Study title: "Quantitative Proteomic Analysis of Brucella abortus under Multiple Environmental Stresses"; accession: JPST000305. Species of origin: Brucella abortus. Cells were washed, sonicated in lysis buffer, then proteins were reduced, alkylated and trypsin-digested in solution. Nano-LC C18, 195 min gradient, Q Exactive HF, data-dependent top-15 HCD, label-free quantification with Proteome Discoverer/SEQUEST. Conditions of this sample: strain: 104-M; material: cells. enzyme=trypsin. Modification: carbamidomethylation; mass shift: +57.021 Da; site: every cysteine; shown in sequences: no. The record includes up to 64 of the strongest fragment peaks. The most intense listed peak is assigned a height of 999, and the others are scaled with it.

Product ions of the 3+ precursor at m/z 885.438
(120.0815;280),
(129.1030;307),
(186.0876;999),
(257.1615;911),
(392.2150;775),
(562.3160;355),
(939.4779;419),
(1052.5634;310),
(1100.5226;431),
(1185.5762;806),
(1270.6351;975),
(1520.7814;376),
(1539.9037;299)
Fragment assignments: 129.1030 is y1-H2O, 186.0876 is b3, 392.2150 is y4, 562.3160 is y6, 939.4779 is y9, 1052.5634 is y10, 1100.5226 is y19++, 1185.5762 is y21++, 1270.6351 is y12, 1520.7814 is y14
Rank 1: AGGVGLCEYVQHLSMIDYVAVSGTK (very likely)
Calculated monoisotopic mass: 2653.2880 Da; Bond coverage: 9 of 24; Protein match: L-fuconate dehydratase (BruAb1_0240, Q57FD7); Protein's organism: Brucella abortus; Specificity: one end was not made by the enzyme; Residues the ladder does not order: A1-G3, G5-L6, C7-Q11, H12-L13, S14-M15, D17-V19, A20-V21, S22-K25